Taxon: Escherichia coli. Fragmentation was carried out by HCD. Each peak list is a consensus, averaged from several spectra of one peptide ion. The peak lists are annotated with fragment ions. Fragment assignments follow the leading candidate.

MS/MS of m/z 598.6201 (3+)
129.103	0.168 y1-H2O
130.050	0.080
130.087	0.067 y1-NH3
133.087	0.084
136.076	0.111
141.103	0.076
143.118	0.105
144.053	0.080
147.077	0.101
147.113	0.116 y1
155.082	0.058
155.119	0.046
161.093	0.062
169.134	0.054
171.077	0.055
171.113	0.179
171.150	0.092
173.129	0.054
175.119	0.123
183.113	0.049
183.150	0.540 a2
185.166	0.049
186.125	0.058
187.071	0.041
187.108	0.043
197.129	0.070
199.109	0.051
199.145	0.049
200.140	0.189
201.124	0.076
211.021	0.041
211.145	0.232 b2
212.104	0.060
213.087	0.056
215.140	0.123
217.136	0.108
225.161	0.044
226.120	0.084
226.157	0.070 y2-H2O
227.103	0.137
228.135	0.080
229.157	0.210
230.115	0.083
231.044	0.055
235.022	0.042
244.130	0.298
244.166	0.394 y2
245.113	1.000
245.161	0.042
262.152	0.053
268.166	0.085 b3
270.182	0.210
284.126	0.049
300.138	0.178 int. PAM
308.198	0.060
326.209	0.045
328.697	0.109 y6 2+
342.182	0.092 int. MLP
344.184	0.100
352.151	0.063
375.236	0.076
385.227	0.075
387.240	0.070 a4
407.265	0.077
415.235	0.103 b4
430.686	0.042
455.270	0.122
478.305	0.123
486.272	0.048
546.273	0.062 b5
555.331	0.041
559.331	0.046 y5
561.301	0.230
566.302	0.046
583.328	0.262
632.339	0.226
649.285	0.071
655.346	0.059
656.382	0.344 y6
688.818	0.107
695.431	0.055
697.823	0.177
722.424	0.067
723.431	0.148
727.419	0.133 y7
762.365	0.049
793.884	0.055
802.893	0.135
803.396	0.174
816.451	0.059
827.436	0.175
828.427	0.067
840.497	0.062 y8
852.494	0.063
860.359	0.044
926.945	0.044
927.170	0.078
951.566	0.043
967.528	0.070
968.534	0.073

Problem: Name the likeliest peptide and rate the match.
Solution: PLGFMC(gsh)IAPAMLPK
Assignment confidence: 0.99
Alternative assignments: n/a

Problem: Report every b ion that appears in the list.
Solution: b2, b3, b4 and b5.

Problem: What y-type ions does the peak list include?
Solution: y1, y2, y5, y6, y7 and y8.

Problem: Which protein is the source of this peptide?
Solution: Glyoxalase ElbB (elbB, P0ABU5), residues 130 to 143.